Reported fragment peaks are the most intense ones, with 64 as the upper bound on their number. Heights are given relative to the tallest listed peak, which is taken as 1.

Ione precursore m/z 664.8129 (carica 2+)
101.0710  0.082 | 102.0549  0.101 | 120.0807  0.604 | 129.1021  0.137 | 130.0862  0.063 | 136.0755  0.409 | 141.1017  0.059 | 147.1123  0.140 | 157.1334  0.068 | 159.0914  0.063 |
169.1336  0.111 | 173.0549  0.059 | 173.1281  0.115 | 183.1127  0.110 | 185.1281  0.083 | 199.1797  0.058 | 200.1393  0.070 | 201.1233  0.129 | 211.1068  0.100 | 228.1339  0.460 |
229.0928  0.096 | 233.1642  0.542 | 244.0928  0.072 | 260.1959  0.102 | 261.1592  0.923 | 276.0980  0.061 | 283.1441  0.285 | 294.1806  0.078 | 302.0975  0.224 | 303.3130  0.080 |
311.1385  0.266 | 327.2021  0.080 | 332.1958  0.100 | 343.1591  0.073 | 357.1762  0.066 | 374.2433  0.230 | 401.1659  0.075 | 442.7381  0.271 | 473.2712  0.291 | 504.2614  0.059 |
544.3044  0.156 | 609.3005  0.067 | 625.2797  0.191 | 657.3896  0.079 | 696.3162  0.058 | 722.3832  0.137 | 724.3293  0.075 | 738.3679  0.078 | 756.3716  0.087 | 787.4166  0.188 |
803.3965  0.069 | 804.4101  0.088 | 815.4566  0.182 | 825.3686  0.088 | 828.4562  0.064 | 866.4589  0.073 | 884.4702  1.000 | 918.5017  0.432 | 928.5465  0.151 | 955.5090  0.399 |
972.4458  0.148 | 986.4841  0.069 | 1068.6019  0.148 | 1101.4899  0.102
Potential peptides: {"LNEFTDEWFK": "very high, 99%"}
PTMs: none; Elemental formula: C63H85N13O19; Calculated mass: 1327.6085 Da; Explained intensity: 21%; Bonds covered: 7 of 9; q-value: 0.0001; Neutral mass: 1327.611 Da; Residues the ladder does not order: L1-N2, E7-W8
Peaks accounted for:
mz,ion
120.0807,Imm-F
228.1339,b2
972.4458,y7
147.1123,y1
129.1021,y1-H2O
1101.4899,y8
102.0549,Imm-E
211.1068,b2-NH3
825.3686,y6
294.1806,y2
724.3293,y5
200.1393,a2
609.3005,y4
357.1762,b3
159.0914,Imm-W
130.0862,y1-NH3

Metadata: Protease for the digest: trypsin. Precursors were fragmented using HCD.